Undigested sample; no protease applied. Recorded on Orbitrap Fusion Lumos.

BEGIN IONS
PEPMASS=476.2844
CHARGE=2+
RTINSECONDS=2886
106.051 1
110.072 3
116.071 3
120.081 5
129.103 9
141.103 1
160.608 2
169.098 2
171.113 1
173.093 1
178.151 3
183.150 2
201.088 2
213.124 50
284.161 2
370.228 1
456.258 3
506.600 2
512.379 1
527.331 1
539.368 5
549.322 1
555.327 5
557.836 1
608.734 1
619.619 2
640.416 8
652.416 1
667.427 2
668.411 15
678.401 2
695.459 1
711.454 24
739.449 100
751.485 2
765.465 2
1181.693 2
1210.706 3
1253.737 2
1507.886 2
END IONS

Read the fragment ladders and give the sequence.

Charge 2+ and m/z 476.2844 put the neutral mass of the precursor at 950.554 Da.

y series from the C-terminal end, starting value H2O + H+ (19.018):
y1 116.071: +97.053 = P
y2 213.124: +97.053 = P
y3 284.161: +71.037 = A
y ion 652.416: +368.255 = unidentified residues
y ion 751.485: +99.069 = V
Taking the last y ion from MH+ leaves 200.08 = a gap consistent with A + E, or C + P

The b ladder begins at 1.007 (a proton) and is read from the N-terminus:
b2 201.088: +200.081 = a gap consistent with A + E, or C + P
b4 456.258: +255.170 = a gap consistent with R + V
b5 555.327: +99.069 = V
b6 668.411: +113.084 = L/I
b7 739.449: +71.038 = A
Final b -> MH+ less water: 194.10 = possibly P + P

b 456.258 plus y 652.416 differs from the neutral mass plus two protons by 156.11 = R

Partial sequence: <200.081>VRVLAPP. I and L are not distinguished.

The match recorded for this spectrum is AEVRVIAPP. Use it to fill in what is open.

Gap 200.081 -> AE (200.080)
Peptide mass: 950.555 Da (calculated).

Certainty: firm
Assigned peaks: 739.449 b(7) | 213.124 y(2) | 711.454 a(7) | 668.411 b(6) | 640.416 a(6) | 555.327 b(5) | 116.071 y(1) | 456.258 b(4) | 751.485 y(7) | 169.098 internal AP | 284.161 y(3) | 201.088 b(2) | 370.228 b(7)^2 | 652.416 y(6) | 527.331 a(5) | 173.093 a(2) | 141.103 internal AP-CO